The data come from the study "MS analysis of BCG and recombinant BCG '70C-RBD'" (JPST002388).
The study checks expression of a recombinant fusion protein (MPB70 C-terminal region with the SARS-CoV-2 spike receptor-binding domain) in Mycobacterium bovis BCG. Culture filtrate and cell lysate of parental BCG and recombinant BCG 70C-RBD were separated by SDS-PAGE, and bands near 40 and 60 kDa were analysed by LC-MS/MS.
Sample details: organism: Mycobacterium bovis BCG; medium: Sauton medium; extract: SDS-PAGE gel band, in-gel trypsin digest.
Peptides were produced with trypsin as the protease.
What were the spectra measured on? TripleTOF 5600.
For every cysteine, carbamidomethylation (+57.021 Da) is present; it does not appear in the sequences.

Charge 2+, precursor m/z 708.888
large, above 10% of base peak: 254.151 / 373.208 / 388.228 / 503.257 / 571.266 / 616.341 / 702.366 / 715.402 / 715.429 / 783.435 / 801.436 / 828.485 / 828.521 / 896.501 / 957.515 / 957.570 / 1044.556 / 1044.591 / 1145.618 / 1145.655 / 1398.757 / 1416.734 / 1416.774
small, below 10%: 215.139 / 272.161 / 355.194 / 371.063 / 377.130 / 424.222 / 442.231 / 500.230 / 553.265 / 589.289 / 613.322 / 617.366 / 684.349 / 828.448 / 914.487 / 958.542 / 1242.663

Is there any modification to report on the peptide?
No modifications to list.

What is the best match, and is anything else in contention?
ASITSELVLDNVR [99%]

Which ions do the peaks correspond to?
y3	388.228
y4	503.257
y5	616.341
y6	715.402
y7	828.485
y9	1044.556
y10	1145.618
b3	272.161
b4	373.208
b6	589.289
b7	702.366
b8	801.436
b12	1242.663
b3-H2O	254.151
b4-H2O	355.194
b5-H2O	442.231
b6-H2O	571.266
b7-H2O	684.349
b8-H2O	783.435
b9-H2O	896.501
prec	1416.774
internal-IT	215.139

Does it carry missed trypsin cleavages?
No site was missed.

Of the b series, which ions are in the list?
b3, b4, b6, b7, b8 and b12.

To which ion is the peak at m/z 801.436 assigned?
Identity of m/z 801.436: b8 - the first 8 residues (ASITSELV), charge 1+.

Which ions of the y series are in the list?
y3, y4, y5, y6, y7, y9 and y10.